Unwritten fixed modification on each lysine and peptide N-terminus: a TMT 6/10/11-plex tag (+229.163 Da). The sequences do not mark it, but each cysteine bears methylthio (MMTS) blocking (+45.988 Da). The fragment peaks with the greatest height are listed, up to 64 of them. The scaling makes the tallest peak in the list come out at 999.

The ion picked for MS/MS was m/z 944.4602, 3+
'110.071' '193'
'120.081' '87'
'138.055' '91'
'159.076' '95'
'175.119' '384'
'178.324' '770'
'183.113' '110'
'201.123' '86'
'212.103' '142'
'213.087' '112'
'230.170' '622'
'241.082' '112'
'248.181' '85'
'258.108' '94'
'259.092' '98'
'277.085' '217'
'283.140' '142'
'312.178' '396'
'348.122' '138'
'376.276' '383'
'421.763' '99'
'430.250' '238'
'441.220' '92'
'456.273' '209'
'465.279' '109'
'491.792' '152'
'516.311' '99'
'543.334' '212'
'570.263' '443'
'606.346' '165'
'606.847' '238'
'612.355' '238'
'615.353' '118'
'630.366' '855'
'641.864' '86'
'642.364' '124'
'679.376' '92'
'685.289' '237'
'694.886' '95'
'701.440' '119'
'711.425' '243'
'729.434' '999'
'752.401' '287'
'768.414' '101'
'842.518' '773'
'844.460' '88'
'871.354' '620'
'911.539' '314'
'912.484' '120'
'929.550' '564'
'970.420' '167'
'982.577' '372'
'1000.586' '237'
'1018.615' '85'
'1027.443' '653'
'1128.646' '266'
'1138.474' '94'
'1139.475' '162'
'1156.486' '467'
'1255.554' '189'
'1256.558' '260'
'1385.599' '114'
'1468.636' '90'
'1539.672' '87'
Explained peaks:
| m/z | ion |
|---|---|
| 110.071 | Imm-H |
| 159.076 | int. SA |
| 175.119 | y1 |
| 183.113 | int. LS-H2O |
| 201.123 | int. LS |
| 230.170 | intact tag |
| 241.082 | int. EE-H2O |
| 259.092 | int. EE |
| 277.085 | int. M[Oxidation]E |
| 312.178 | y2 |
| 348.122 | int. AM[Oxidation]E |
| 430.250 | b2 |
| 441.220 | y3 |
| 543.334 | b3 |
| 570.263 | y4 |
| 612.355 | b4-H2O |
| 630.366 | b4 |
| 685.289 | y5 |
| 701.440 | a5 |
| 711.425 | b5-H2O |
| 729.434 | b5 |
| 842.518 | b6 |
| 871.354 | y7 |
| 911.539 | b7-H2O |
| 929.550 | b7 |
| 970.420 | y8 |
| 982.577 | b8-H2O |
| 1000.586 | b8 |
| 1027.443 | y9 |
| 1128.646 | b9 |
| 1138.474 | y10-H2O |
| 1156.486 | y10 |
| 1255.554 | y11 |
| 1256.558 | y11 M+1 |
Rank 1: AELSVLSAQTAM[Oxidation]EVEGVGEDEEHR
Certainty: 0.99
Alternatives: nothing close
Theoretical neutral mass: 2830.3494 Da | Intensity explained: 71% | Backbone bonds with an ion: 18 of 23 | From protein: Striated muscle-specific serine/threonine-protein kinase (Speg, Q62407) | Residues: 1575-1598 | Precursor neutral mass: 2830.359 Da | Order not shown by the fragments: A1-E2, T10-E13, G18-E19

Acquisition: Derived from Mus musculus. The sample: strain: C57BL/6J; material: quadriceps muscle; extract: TiO2 phosphopeptide enrichment (acetyl-lysine flow-through); sex: male; mixed groups: young, aged, aged + Corylin, pooled reference. Enzyme: trypsin. Acquisition instrument: Orbitrap Fusion Lumos.